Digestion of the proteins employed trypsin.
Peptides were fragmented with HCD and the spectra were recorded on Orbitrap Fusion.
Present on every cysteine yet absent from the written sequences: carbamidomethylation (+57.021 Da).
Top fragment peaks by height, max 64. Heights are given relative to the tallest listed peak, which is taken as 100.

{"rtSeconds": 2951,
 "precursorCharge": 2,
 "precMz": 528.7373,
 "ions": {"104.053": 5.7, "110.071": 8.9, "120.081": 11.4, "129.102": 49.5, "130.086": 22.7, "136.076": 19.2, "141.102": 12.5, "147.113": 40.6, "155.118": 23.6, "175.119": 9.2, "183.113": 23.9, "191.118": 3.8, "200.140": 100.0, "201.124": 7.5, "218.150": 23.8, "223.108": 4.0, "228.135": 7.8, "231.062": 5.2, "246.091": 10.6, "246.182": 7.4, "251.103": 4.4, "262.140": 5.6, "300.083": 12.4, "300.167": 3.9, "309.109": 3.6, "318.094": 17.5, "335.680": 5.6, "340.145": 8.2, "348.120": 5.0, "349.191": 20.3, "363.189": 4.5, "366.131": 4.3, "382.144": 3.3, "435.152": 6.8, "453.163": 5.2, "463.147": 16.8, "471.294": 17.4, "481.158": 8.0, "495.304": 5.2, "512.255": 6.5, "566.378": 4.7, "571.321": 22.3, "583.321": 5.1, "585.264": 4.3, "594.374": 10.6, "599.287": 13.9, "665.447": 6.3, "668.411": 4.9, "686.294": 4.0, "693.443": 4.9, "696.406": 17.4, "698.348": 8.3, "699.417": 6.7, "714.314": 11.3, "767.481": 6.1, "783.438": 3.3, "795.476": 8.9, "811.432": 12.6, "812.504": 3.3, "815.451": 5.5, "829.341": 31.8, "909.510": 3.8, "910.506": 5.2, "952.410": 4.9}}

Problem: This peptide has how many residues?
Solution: Residue count: 9.

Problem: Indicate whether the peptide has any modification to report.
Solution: No.

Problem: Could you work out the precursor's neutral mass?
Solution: It is 1055.460 Da, since (m/z − 1.00728) × 2 gives that value.

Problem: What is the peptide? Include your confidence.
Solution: NIDDSYMAK (99%)

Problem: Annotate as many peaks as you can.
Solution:
- immonium M, 104.053
- y1-H2O, 129.102
- y1-NH3, 130.086
- immonium Y, 136.076
- y1, 147.113
- a2, 200.140
- y2-NH3, 201.124
- y2, 218.150
- int SY-CO, 223.108
- b2, 228.135
- int DD, 231.062
- int SY, 251.103
- int DDS-H2O, 300.083
- int DDS, 318.094
- int DSY-H2O, 348.120
- y3, 349.191
- int DSY, 366.131
- int SYM, 382.144
- int DDSY, 481.158
- y4, 512.255
- y5, 599.287
- y6, 714.314
- y7, 829.341